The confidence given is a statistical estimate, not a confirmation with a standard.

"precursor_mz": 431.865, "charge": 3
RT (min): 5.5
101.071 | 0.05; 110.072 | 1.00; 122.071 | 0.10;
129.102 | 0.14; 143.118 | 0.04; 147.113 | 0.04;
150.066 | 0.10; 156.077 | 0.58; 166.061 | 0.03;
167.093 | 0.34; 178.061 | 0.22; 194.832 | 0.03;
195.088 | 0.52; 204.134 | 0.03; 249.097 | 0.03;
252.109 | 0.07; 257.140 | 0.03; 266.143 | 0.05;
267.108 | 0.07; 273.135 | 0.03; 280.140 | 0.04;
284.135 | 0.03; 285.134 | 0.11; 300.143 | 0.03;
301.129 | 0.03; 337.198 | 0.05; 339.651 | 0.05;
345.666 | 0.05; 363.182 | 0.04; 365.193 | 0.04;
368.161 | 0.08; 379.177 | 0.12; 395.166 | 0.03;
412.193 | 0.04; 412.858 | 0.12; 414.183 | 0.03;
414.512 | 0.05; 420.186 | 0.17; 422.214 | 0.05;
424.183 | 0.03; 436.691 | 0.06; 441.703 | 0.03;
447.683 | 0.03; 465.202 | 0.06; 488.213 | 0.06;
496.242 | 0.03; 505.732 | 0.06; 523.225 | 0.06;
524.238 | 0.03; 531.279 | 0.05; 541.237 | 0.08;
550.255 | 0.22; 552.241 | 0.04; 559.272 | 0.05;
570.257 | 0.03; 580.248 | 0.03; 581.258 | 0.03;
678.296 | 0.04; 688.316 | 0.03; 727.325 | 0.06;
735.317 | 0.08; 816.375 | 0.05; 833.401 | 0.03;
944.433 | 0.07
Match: GHGLGHGHEQQH - almost certain, 99%
Modifications: none
Molecular formula: C53H76N22O17
Theoretical neutral mass: 1292.5759 Da
Bonds covered: 11 of 11
Protein match: Kininogen-1 (KNG1, P01042)
Location: 458-469
Taxon: Homo sapiens
Identified fragments: 110.072 (H immonium), 156.077 (y1), 195.088 (b2), 167.093 (a2), 550.255 (y10^2), 412.858 (y11^3), 541.237 (y4), 735.317 (y6), 368.161 (y6^2), 252.109 (b3), 267.108 (y2-NH3), 465.202 (y8^2), 505.732 (b10^2), 436.691 (y7^2), 523.225 (y4-H2O), 422.214 (b5), 101.071 (Q immonium), 339.651 (y5^2), 559.272 (b6), 337.198 (a4), 531.279 (a6), 365.193 (b4), 678.296 (y5), 280.140 (b6^2), 412.193 (y3), 395.166 (y3-NH3), 441.703 (b9^2), 284.135 (y2)

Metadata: Organism of origin: Homo sapiens. Conditions of this sample: material: blood plasma. Ions fragmented via HCD.